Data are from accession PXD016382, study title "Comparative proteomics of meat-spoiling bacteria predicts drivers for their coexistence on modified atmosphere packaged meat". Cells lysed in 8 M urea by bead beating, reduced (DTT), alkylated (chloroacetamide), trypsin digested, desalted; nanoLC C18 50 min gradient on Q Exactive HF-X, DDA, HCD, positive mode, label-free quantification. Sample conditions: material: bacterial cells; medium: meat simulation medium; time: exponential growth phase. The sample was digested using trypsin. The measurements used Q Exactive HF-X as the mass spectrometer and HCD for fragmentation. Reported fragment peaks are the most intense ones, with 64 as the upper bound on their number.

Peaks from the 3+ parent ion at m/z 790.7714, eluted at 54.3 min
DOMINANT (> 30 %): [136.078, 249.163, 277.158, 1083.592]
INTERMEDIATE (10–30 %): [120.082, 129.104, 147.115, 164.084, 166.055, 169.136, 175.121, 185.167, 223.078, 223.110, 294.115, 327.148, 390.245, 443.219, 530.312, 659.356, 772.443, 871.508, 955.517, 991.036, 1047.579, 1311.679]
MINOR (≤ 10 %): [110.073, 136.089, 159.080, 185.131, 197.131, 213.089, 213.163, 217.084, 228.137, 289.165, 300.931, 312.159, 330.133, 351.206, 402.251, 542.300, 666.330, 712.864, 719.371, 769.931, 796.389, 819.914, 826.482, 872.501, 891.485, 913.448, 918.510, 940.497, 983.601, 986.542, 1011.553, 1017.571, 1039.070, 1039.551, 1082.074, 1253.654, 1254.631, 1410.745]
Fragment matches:
175.12: y1 +R
289.17: y2 +N
402.25: y3 +I
530.31: y4 +Q
659.36: y5 +E
772.44: y6 +L
871.51: y7 +V
986.54: y8 +D
1083.59: y9 +P
542.30: y9++
1311.68: y11 +NN
1410.75: y12 +V
769.93: y13++ +K
955.52: y16++ +EEI
991.04: y17++ +A
1047.58: y18++ +L
277.16: b2 +IY
390.25: b3 +L
719.37: b6 +AEE
1039.07: y18-NH3++
249.16: a2
185.13: internal LA
185.17: internal VL-CO
213.09: internal PD
213.16: internal VL
228.14: internal IN
312.16: internal PDV
330.13: internal AEE
443.22: internal LAEE
136.08: imm(Y)
Ranking:
1. IYLAEEIKVNNPDVLEQINR (prob. 99%)
Modifications: none; Monoisotopic mass: 2369.2591 Da; Mass error: +14.0 ppm; Matched intensity: 66%; Backbone bonds with an ion: 16 of 19; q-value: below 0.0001; Taxon: Leuconostoc gelidum; Measured neutral mass: 2369.292 Da; Residues whose order the peaks leave open: I1-Y2